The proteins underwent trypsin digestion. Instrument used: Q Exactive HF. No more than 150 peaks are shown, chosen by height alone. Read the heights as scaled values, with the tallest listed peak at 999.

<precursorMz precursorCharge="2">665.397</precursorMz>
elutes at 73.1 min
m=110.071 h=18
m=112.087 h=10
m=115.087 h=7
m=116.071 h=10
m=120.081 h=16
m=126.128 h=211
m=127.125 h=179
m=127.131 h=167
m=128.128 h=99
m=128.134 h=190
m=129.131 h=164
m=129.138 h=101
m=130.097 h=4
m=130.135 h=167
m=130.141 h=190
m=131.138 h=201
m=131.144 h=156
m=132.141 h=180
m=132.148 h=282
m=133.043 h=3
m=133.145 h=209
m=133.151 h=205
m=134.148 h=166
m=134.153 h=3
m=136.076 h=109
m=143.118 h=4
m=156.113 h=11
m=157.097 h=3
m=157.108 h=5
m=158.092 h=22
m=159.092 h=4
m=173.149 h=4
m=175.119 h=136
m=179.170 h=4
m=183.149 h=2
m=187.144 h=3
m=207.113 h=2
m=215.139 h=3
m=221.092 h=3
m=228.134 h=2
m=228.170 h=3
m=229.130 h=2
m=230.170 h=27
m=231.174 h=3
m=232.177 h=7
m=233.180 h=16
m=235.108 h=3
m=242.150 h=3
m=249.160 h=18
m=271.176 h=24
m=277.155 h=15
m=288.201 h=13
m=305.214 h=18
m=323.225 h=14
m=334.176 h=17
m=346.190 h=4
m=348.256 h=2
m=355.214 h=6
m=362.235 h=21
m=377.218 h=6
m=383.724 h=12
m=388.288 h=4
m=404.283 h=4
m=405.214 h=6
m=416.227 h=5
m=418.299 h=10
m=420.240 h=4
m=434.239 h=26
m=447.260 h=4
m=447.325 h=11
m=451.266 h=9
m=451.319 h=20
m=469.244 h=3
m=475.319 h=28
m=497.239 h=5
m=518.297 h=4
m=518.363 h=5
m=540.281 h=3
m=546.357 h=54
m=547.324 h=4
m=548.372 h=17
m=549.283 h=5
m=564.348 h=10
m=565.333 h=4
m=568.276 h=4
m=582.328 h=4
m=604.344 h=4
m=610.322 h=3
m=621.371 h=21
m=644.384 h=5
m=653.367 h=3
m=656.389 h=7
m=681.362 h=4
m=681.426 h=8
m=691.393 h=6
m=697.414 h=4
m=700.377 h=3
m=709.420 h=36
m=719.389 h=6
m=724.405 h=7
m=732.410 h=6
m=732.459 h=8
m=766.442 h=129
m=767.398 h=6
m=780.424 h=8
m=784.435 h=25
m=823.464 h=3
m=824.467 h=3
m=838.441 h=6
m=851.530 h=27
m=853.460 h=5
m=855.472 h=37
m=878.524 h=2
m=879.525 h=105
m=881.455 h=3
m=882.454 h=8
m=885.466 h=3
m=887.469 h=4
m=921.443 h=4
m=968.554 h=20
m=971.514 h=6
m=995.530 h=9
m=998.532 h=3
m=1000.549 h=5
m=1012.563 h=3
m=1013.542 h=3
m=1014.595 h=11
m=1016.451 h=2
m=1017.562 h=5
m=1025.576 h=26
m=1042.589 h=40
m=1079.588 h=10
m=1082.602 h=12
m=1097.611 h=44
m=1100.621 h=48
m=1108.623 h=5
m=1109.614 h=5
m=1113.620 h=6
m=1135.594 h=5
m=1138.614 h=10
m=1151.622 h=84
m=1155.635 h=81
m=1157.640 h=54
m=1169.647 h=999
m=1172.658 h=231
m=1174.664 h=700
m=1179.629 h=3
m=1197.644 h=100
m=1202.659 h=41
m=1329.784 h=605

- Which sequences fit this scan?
  (tmtpro)-GLAYGLYLR
Confidence: 0.99
Close rivals: nothing close

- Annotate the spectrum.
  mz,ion
112.087,imm R-NH3
126.128,reporter
127.125,reporter
127.131,reporter
128.128,reporter
128.134,reporter
129.131,reporter
129.138,reporter
130.135,reporter
130.141,reporter
131.138,reporter
131.144,reporter
132.141,reporter
132.148,reporter
133.145,reporter
133.151,reporter
134.148,reporter
134.153,reporter
136.076,imm Y
157.108,y1-H2O
158.092,y1-NH3
175.119,y1
271.176,y2-NH3
288.201,y2
305.214,intact tag
334.176,internal YGL
362.235,b1
405.214,internal LAYG
434.239,y3-NH3
447.260,internal GLYL
447.325,a2
451.266,y3
475.319,b2
497.239,internal YGLY
518.363,a3
546.357,b3
547.324,y4-NH3
564.348,y4
604.344,y5-NH3
621.371,y5
656.389,precursor-H2O^2
681.426,a4
709.420,b4
766.442,b5
784.435,y6
838.441,y7-NH3
851.530,a6
855.472,y7
879.525,b6
968.554,y8
1014.595,a7
1042.589,b7
1329.784,precursor

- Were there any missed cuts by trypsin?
  None present.